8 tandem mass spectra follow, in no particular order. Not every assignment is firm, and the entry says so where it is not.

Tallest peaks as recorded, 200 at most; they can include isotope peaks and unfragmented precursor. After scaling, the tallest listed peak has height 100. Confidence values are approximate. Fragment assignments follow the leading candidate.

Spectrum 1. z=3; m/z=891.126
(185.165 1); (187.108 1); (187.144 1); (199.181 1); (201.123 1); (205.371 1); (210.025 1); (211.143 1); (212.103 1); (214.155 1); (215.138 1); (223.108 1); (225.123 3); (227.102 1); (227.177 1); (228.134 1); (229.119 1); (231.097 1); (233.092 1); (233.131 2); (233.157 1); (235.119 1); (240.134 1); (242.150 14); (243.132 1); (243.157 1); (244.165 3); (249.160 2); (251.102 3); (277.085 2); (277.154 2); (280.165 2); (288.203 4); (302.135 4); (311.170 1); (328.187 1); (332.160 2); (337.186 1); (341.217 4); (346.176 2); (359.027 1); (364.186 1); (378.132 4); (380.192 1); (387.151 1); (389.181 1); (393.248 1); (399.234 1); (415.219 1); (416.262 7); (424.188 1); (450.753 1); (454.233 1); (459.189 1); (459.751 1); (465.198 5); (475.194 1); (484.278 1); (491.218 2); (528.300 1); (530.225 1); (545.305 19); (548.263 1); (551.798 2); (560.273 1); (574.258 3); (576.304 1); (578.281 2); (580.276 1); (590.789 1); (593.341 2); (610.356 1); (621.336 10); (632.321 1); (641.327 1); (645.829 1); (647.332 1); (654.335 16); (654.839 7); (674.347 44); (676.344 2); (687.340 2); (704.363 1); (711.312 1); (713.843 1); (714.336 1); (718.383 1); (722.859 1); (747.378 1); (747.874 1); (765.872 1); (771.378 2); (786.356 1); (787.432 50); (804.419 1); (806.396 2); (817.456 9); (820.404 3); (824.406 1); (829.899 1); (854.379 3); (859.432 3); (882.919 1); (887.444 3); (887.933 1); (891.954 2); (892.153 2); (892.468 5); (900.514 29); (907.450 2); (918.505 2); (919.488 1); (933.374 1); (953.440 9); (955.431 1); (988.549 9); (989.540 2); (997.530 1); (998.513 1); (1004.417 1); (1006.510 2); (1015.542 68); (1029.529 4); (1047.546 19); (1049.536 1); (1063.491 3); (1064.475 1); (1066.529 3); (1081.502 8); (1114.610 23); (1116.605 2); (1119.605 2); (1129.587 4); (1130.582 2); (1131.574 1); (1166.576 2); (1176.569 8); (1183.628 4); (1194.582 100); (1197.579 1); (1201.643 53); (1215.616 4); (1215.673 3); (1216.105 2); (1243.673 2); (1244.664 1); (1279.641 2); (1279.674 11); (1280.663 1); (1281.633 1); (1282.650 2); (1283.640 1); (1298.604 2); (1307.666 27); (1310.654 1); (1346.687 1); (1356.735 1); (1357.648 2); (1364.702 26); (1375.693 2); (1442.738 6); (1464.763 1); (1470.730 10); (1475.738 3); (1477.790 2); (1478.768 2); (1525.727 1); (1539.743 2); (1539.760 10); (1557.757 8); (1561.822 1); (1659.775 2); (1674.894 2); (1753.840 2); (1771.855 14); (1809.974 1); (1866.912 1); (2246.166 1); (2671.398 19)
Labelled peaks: 1194.582 = b10+ | 1015.542 = y8+ | 1201.643 = y10+ | 787.432 = y6+ | 674.347 = y5+ | 900.514 = y7+ | 1307.666 = b11+ | 1364.702 = y11+ | 1114.610 = y9+ | 1047.546 = b9+ | 545.305 = y4+ | 654.335 = b11++ | 242.150 = b2+ | 1771.855 = b15+ | 1279.674 = a11+ | 621.336 = b5+ | 1470.730 = b12+ | 817.456 = b7+ | 1557.757 = b13+ | 1176.569 = b10-H2O+ | 654.839 = b11++ M+1 | 416.262 = y3+ | 1442.738 = a12+ | 465.198 = YSVD internal | 1183.628 = y10-H2O+ | 341.217 = b3+ | 288.203 = y2+ | 302.135 = SVD internal | 1215.616 = y20++ | 378.132 = TEM(ox) internal | 1029.529 = b9-H2O+ | 251.102 = YS internal | 225.123 = b2-NH3+ | 820.404 = b14-NH3++ | 574.258 = PVTEM(ox) internal | 1539.743 = b13-H2O+ | 1243.673 = b11-CH4SO+ | 918.505 = b8+ | 1477.790 = y12+ | 1130.582 = b10-CH4SO+ | 249.160 = IY-CO internal | 277.085 = EM(ox) internal | 593.341 = a5+ | 277.154 = IY internal | 346.176 = IYS-H2O internal | 1279.641 = y21++ | 687.340 = PVTEM(ox)I internal | 491.218 = TEM(ox)I internal | 201.123 = VT internal | 718.383 = b6+ | 187.108 = SV internal | 223.108 = YS-CO internal | 1346.687 = y11-H2O+ | 415.219 = SVDL internal | 484.278 = b4+ | 380.192 = VE(me)H internal | 998.513 = y8-NH3+ | 311.170 = b5++ | 399.234 = y3-NH3+ | 229.119 = DL internal | 645.829 = b11-NH3++ | 199.181 = LI-CO internal | 997.530 = y8-H2O+ | 387.151 = EEQ internal | 233.092 = YS-H2O internal | 243.132 = VE(me) internal | 364.186 = IYS internal | 328.187 = VDL internal | 424.188 = M(ox)IY internal | 227.177 = LI internal | 214.155 = a2+ | 215.138 = VE(me)-CO internal | 459.751 = b8++ | 231.097 = TE internal | 228.134 = QV internal | 235.119 = HP internal
Putative IDs:
  IQVE(me)HPVTEM(ox)IYSVDLIEEQIR: 90%
Stretches of unproven order: I21-R22

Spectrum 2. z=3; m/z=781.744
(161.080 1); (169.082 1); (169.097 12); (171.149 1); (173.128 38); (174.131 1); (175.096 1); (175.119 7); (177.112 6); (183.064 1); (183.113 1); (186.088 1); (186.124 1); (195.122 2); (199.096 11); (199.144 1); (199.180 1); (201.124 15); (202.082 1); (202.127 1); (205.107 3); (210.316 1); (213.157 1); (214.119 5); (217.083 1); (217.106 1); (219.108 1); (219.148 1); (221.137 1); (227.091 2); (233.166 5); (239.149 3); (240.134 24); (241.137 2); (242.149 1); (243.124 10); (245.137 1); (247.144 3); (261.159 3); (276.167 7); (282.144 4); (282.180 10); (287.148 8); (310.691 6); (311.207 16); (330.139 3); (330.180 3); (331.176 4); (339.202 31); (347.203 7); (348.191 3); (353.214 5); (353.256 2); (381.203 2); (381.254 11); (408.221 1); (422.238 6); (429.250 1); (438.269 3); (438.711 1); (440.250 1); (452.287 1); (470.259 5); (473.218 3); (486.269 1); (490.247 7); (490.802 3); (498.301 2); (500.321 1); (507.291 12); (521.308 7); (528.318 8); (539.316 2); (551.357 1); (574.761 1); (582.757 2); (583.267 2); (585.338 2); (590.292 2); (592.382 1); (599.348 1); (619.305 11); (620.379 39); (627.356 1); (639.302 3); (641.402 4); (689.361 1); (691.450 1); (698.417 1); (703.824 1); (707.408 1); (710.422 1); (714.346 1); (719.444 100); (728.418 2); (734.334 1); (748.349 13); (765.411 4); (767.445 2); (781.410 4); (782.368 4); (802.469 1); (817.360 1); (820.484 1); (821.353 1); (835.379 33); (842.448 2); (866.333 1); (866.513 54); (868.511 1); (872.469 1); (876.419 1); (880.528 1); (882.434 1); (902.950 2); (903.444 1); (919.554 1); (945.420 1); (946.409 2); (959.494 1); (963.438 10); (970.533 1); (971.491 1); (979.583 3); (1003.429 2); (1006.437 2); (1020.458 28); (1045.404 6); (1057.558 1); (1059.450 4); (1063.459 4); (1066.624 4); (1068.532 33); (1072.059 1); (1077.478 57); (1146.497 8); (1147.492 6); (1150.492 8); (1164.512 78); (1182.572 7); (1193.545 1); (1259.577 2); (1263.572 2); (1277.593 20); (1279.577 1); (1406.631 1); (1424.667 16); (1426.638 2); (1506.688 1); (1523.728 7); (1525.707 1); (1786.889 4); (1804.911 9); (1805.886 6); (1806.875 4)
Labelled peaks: 1164.512 = y11+ | 1077.478 = y10+ | 173.128 = a2+ | 835.379 = y7+ | 339.202 = VPAA internal | 1020.458 = y9+ | 240.134 = PAA internal | 1277.593 = y12+ | 1424.667 = y13+ | 201.124 = b2+ | 748.349 = y6+ | 507.291 = PAAVPA internal | 169.097 = PA internal | 619.305 = y5+ | 282.180 = PAI internal | 963.438 = y8+ | 1804.911 = y17+ | 1146.497 = y11-H2O+ | 528.318 = PAIVF internal | 276.167 = y2+ | 521.308 = b6-H2O+ | 1523.728 = y14+ | 347.203 = y3+ | 175.119 = y1+ | 1147.492 = y11-H2O+ M+1 | 422.238 = b5-H2O+ | 233.166 = FL-CO internal | 1066.624 = b11+ | 641.402 = PAIVFL internal | 1786.889 = y17-H2O+ | 348.191 = FLS internal | 639.302 = y12++ | 330.139 = SGGQ internal | 473.218 = y8-H2O++ | 247.144 = VF internal | 261.159 = FL internal | 330.180 = y3-NH3+ | 539.316 = b6+ | 902.950 = y17++ | 582.757 = y11++ | 1259.577 = y12-H2O+ | 1003.429 = y9-NH3+ | 241.137 = PAA internal M+1 | 946.409 = y8-NH3+ | 919.554 = b10+ | 174.131 = a2+ M+1 | 186.088 = GQ internal | 903.444 = y17++ M+1 | 1506.688 = y14-NH3+ | 1072.059 = y21++ | 703.824 = y13-H2O++ | 219.148 = VF-CO internal | 817.360 = y7-H2O+ | 242.149 = AAV internal | 202.082 = SGG internal | 202.127 = b2+ M+1 | 707.408 = b8+ | 440.250 = b5+ | 820.484 = b9+ | 945.420 = y8-H2O+ | 217.083 = SE internal | 183.113 = b2-H2O+ | 213.157 = IV internal
Putative IDs:
  TVPAAVPAIVFLSGGQSEE(me)EATR: 45%
  TVPAAVPAIVFLSGGQSEEE(me)ATR: 45%
Positional isomers that this scan does not fully resolve.

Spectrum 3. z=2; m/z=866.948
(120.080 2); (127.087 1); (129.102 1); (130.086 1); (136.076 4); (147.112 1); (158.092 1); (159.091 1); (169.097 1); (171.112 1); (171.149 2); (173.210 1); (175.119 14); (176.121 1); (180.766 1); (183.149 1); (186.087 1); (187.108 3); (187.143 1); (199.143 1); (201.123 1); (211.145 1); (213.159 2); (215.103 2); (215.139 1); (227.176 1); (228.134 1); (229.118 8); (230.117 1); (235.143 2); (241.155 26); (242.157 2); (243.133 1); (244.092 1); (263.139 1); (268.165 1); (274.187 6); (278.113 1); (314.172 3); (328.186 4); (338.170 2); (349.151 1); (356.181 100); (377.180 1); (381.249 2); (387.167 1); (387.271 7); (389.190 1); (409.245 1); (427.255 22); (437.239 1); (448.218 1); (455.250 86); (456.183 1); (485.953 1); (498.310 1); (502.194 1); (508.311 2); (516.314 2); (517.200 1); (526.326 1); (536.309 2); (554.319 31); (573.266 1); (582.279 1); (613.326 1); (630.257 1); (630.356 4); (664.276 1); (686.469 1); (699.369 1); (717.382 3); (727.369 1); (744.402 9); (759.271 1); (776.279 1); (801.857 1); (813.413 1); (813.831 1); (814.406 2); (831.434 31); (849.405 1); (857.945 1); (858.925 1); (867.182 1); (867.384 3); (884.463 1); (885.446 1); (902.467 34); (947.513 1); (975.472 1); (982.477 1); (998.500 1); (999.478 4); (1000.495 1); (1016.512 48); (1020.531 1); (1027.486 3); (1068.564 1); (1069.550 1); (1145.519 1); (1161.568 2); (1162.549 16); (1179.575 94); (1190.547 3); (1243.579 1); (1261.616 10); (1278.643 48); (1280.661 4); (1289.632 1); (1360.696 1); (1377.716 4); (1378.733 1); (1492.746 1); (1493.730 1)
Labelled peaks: 356.181 = b3+ | 1179.575 = y10+ | 455.250 = b4+ | 1278.643 = y11+ | 1016.512 = y9+ | 902.467 = b8+ | 554.319 = b5+ | 241.155 = b2+ | 427.255 = a4+ | 1162.549 = y10-NH3+ | 175.119 = y1+ | 1261.616 = y11-NH3+ | 744.402 = y6+ | 229.118 = LD internal | 387.271 = y3+ | 274.187 = y2+ | 136.076 = Imm-Y | 630.356 = y5+ | 999.478 = y9-NH3+ | 328.186 = a3+ | 1377.716 = y12+ | 717.382 = b6+ | 314.172 = DVV internal | 187.108 = DV-CO internal | 215.103 = DV internal | 516.314 = y4+ | 235.143 = VY-CO internal | 338.170 = b3-H2O+ | 242.157 = b2+ M+1 | 1161.568 = y10-H2O+ | 213.159 = a2+ | 171.149 = VV-CO internal | 814.406 = b7-NH3+ | 536.309 = b5-H2O+ | 437.239 = b4-H2O+ | 278.113 = YN internal | 244.092 = NE internal | 448.218 = VYNA internal | 201.123 = LD-CO internal | 377.180 = VYN internal | 186.087 = NA internal | 263.139 = VY internal | 1492.746 = y13+ | 199.143 = VV internal | 998.500 = y9-H2O+ | 857.945 = prec-H2O++ | 1360.696 = y12-NH3+ | 158.092 = y1-NH3+ | 215.139 = EL-CO internal | 813.413 = b7-H2O+ | 526.326 = a5+ | 243.133 = EL internal | 349.151 = YNA internal | 699.369 = b6-H2O+ | 613.326 = y5-NH3+ | 176.121 = y1+ M+1 | 727.369 = y6-NH3+
Putative IDs:
  (fo)-VLDVVYNASNNELVR: 85%
Stretches of unproven order: V1-L2, N7-A8

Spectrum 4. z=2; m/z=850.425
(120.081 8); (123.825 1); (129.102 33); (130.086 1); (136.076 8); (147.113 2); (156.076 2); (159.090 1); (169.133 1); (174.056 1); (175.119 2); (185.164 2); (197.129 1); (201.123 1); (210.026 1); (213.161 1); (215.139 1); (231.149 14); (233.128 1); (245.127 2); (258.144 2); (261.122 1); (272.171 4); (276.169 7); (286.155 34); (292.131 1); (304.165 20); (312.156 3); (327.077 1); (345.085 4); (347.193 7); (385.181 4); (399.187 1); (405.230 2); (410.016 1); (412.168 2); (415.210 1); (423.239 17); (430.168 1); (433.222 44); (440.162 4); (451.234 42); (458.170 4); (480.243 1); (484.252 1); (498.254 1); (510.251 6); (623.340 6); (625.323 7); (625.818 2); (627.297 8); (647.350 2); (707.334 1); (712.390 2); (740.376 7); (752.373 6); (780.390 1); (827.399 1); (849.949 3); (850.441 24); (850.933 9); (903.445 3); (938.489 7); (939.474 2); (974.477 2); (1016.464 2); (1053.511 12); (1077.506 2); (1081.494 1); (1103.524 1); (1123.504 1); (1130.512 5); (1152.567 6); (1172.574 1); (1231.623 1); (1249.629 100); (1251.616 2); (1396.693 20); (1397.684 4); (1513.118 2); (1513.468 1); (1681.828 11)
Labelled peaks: 1249.629 = y11+ | 433.222 = b3-H2O+ | 451.234 = b3+ | 286.155 = b2-H2O+ | 129.102 = y1-H2O+ | 304.165 = b2+ | 1396.693 = y12+ | 423.239 = a3+ | 1053.511 = y9+ | 136.076 = Imm-Y | 627.297 = PVDSVE internal | 120.081 = Imm-F | 625.323 = y11++ | 938.489 = y8+ | 347.193 = y3+ | 276.169 = a2+ | 623.340 = y5+ | 510.251 = y4+ | 752.373 = y6+ | 1152.567 = y10+ | 312.156 = PVD internal | 147.113 = y1+ | 647.350 = b5+ | 258.144 = y2-H2O+ | 1077.506 = b9+ | 245.127 = FP internal | 498.254 = PVDSV internal | 399.187 = PVDS internal | 1172.574 = b10-H2O+ | 169.133 = PV-CO internal | 197.129 = PV internal | 1231.623 = y11-H2O+ | 130.086 = y1-NH3+
Putative IDs:
  (fo)-FKFPVDSVELYAEK: 80%
  FK(fo)FPVDSVELYAEK: 5%
Positional isomers that this scan does not fully resolve.

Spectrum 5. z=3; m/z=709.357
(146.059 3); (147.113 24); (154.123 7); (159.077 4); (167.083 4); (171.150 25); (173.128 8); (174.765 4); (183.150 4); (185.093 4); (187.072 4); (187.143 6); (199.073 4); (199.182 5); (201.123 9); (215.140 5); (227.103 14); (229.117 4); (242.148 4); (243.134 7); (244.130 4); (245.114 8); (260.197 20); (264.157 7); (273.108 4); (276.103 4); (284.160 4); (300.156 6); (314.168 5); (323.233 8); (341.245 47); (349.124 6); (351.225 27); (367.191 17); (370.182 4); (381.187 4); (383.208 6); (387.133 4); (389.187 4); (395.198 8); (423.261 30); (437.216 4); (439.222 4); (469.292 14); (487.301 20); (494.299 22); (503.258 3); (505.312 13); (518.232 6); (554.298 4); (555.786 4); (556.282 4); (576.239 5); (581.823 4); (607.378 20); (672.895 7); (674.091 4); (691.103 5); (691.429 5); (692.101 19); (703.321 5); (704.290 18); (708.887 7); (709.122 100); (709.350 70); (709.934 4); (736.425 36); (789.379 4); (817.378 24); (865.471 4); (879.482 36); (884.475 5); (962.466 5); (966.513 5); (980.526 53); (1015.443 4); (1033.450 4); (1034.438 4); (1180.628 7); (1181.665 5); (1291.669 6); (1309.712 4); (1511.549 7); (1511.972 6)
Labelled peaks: 980.526 = y8+ | 736.425 = y6+ | 879.482 = y7+ | 423.261 = y3+ | 147.113 = y1+ | 817.378 = b7+ | 494.299 = y4+ | 260.197 = y2+ | 607.378 = y5+ | 704.290 = b6+ | 227.103 = TE(me)-H2O internal | 201.123 = SL internal | 245.114 = TE(me) internal | 173.128 = SL-CO internal | 243.134 = LE internal | 187.143 = LT-CO internal | 300.156 = b3+ | 518.232 = LEM(ox)Q internal | 1291.669 = y11-H2O+ | 215.140 = LT internal | 576.239 = b5+ | 187.072 = b2+ | 1015.443 = b9-H2O+ | 1033.450 = b9+ | 389.187 = M(ox)QI internal | 273.108 = E(me)E internal | 789.379 = a7+ | 276.103 = M(ox)Q internal | 242.148 = QI internal | 581.823 = y10-H2O++ | 229.117 = DL internal | 159.077 = a2+
Putative IDs:
  ADLEM(ox)QIESLTE(me)ELAYLK: 90%
Stretches of unproven order: A1-D2, E4-M5, E8-S9

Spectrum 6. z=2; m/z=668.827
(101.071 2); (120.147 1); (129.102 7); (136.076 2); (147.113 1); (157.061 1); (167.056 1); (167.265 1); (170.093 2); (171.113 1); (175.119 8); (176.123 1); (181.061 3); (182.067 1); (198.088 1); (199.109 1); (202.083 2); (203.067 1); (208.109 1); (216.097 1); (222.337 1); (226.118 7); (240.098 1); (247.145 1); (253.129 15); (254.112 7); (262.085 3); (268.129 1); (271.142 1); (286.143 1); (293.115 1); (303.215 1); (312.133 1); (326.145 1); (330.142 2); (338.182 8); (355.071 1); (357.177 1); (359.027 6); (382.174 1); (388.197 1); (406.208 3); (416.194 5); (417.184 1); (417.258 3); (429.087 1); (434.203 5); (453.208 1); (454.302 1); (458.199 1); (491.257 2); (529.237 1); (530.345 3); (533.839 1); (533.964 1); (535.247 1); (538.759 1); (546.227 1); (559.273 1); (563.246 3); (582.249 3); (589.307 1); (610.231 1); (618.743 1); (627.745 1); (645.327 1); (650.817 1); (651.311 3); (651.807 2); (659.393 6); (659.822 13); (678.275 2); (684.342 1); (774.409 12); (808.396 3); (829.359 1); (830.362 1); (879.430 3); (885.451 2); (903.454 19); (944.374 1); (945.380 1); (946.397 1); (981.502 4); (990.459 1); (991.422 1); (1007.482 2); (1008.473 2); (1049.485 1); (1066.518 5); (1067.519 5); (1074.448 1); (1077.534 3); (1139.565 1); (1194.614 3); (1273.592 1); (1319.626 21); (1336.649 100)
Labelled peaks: 1336.649 = prec+ | 903.454 = y7+ | 253.129 = b2-H2O+ | 659.822 = prec-H2O++ | 774.409 = y6+ | 175.119 = y1+ | 254.112 = b2-NH3+ | 659.393 = y5+ | 416.194 = b3-H2O+ | 1067.519 = y8+ M+1 | 434.203 = b3+ | 1066.518 = y8+ | 406.208 = a3+ | 1194.614 = y9+ | 530.345 = y4+ | 417.258 = y3+ | 563.246 = b4+ | 136.076 = Imm-Y | 678.275 = b5+ | 885.451 = y7-H2O+ | 303.215 = y2+ | 271.142 = b2+ | 357.177 = EIN internal | 1049.485 = y8-NH3+ | 546.227 = b4-NH3+ | 176.123 = y1+ M+1
Putative IDs:
  (fo)-NKYEDEINKR: 90%
Stretches of unproven order: none

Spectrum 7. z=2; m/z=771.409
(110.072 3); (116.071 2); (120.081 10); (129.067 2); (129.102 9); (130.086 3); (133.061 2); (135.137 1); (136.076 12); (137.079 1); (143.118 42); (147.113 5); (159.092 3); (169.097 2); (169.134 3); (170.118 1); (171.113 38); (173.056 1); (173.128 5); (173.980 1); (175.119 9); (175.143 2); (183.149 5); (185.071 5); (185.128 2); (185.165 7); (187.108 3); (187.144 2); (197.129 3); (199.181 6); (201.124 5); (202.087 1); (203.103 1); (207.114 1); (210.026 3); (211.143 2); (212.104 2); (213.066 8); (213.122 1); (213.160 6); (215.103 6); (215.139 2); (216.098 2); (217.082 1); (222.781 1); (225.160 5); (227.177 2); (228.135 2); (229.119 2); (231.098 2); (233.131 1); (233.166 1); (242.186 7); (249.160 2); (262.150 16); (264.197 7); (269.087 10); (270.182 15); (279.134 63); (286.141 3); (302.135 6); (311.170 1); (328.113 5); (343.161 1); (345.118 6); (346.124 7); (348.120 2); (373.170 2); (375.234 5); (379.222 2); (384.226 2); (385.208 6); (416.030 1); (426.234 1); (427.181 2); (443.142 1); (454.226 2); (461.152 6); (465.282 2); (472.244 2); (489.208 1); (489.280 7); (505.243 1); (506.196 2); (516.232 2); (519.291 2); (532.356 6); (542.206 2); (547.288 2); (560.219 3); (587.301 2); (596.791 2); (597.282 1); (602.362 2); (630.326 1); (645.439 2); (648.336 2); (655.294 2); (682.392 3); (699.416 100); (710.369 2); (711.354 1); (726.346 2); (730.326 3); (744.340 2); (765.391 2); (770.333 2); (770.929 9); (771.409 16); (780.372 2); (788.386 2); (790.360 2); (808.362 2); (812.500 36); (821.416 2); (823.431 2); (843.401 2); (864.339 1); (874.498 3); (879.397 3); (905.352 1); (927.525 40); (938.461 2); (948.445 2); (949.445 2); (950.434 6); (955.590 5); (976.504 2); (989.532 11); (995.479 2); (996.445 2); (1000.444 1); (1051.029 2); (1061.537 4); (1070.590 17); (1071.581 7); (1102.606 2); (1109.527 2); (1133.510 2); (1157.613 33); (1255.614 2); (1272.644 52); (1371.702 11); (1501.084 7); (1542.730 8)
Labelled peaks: 699.416 = y6+ | 1272.644 = y11+ | 143.118 = a2+ | 927.525 = y8+ | 171.113 = b2+ | 812.500 = y7+ | 1157.613 = y10+ | 1070.590 = y9+ | 262.150 = y2+ | 771.409 = prec++ | 270.182 = b3+ | 1371.702 = y12+ | 175.119 = y1+ | 489.280 = y4+ | 242.186 = a3+ | 185.165 = IV-CO internal | 346.124 = DSE(me) internal | 215.103 = VD internal | 461.152 = DSE(me)D internal | 213.160 = IV internal | 385.208 = b4+ | 302.135 = VDS internal | 375.234 = y3+ | 183.149 = LP-CO internal | 173.128 = IS-CO internal | 201.124 = IS internal | 328.113 = DSE(me)-H2O internal | 730.326 = b7+ | 682.392 = y6-NH3+ | 187.108 = VD-CO internal | 229.119 = DL internal | 211.143 = LP internal | 472.244 = b5+ | 454.226 = b5-H2O+ | 843.401 = b8+ | 231.098 = SE(me) internal | 602.362 = y5+ | 1255.614 = y11-NH3+ | 228.135 = LN internal | 597.282 = b6-H2O+ | 203.103 = SE(me)-CO internal
Putative IDs:
  GIVDSE(me)DLPLNISR: 90%
Stretches of unproven order: G1-I2

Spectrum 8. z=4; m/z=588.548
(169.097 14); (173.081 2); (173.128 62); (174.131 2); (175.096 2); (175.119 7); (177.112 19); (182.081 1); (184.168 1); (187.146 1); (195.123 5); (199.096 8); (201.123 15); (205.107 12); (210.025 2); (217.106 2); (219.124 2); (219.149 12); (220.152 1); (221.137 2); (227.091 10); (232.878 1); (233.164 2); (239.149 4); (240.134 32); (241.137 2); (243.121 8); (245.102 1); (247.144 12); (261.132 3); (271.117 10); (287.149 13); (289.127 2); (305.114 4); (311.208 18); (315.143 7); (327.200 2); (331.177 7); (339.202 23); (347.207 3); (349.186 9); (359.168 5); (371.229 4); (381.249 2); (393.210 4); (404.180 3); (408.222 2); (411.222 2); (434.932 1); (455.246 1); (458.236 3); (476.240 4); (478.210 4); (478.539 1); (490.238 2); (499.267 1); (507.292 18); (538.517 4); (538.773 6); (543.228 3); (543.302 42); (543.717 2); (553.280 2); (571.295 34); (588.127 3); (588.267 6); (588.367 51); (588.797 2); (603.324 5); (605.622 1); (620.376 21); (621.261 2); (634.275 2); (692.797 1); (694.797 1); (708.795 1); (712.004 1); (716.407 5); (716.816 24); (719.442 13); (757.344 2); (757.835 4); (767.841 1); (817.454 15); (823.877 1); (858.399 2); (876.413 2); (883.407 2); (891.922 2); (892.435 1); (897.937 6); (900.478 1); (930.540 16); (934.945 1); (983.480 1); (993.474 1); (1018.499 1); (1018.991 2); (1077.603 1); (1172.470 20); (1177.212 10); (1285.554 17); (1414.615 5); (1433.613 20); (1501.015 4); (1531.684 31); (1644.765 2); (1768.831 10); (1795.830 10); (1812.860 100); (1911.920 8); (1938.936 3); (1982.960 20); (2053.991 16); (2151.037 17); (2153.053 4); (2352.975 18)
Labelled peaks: 1812.860 = y17+ | 173.128 = a2+ | 240.134 = PAA internal | 1531.684 = y14+ | 716.816 = y13++ | 339.202 = VPAA internal | 1172.470 = y11+ | 1982.960 = y19+ | 507.292 = PAAVPA internal | 1285.554 = y12+ | 2151.037 = y21+ | 2053.991 = y20+ | 201.123 = b2+ | 169.097 = PA internal | 247.144 = VF internal | 219.149 = VF-CO internal | 1795.830 = y17-NH3+ | 1911.920 = y18+ | 175.119 = y1+ | 897.937 = y17-H2O++ | 538.773 = y21++++ M+1 | 1414.615 = y13-H2O+ | 476.240 = y4+ | 757.835 = y14-NH3++ | 538.517 = y21++++ | 458.236 = y4-H2O+ | 543.228 = y10++ | 347.207 = y3+ | 1644.765 = y15+ | 381.249 = VPAI internal | 174.131 = a2+ M+1 | 634.275 = y12-H2O++ | 858.399 = y16++ | 241.137 = PAA internal M+1 | 757.344 = y14-H2O++ | 1018.499 = y20-H2O++ | 220.152 = VF-CO internal M+1 | 983.480 = y19-NH3++
Putative IDs:
  TVPAAVPAIVFLSGGQSEEEATR with a sodium ion in place of a proton (+21.982 Da); the site is not settled: 90%

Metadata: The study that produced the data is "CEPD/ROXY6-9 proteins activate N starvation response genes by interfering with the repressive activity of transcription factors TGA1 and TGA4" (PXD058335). The analysed material came from Arabidopsis thaliana. Digestion of the proteins employed trypsin. MS/MS acquired on Q Exactive HF. Fragment m/z values are singly charged equivalents where a charge could be assigned, and as recorded otherwise.